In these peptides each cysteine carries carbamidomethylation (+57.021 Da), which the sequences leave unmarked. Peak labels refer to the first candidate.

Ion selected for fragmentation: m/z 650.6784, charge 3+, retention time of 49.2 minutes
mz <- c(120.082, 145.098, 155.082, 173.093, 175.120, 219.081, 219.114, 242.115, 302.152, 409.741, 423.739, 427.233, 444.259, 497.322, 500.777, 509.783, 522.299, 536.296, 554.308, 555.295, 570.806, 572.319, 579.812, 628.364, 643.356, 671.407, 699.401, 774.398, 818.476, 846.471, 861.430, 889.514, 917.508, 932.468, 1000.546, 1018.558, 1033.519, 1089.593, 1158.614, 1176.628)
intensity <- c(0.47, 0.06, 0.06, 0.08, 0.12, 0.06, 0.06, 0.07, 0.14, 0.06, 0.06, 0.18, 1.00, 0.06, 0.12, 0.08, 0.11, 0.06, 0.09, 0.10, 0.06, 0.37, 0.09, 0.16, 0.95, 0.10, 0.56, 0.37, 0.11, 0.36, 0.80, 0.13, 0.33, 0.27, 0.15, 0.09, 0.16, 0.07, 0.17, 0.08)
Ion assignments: {"175.12": "y1", "444.26": "y4", "572.32": "y5", "643.36": "y6", "774.40": "y7", "861.43": "y8", "932.47": "y9", "1033.52": "y10", "497.32": "b4", "628.36": "b5", "699.40": "b6", "846.47": "b7", "423.74": "b7^2", "917.51": "b8", "1018.56": "b9", "509.78": "b9^2", "1089.59": "b10", "1176.63": "b11", "427.23": "y4-NH3", "554.31": "y5-H2O", "555.30": "y5-NH3", "1000.55": "b9-H2O", "500.78": "b9-H2O^2", "536.30": "b10-H2O^2", "1158.61": "b11-H2O", "579.81": "b11-H2O^2", "671.41": "a6", "818.48": "a7", "889.51": "a8", "145.10": "internal AT-CO", "155.08": "internal AT-H2O", "173.09": "internal AT", "219.08": "internal SM", "219.11": "internal AF", "120.08": "immonium F"}
Assignment: IRNLMAFATASMAQPATR, high, 99%
Precursor error: +8.1 ppm
Intensity explained: 95%
Bond coverage: 12 of 17
Measured neutral mass: 1949.013 Da
Order not shown by the fragments: I1-L4, P15-T17

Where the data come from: The sample was taken from Homo sapiens. enzyme=trypsin. Fragmentation | HCD.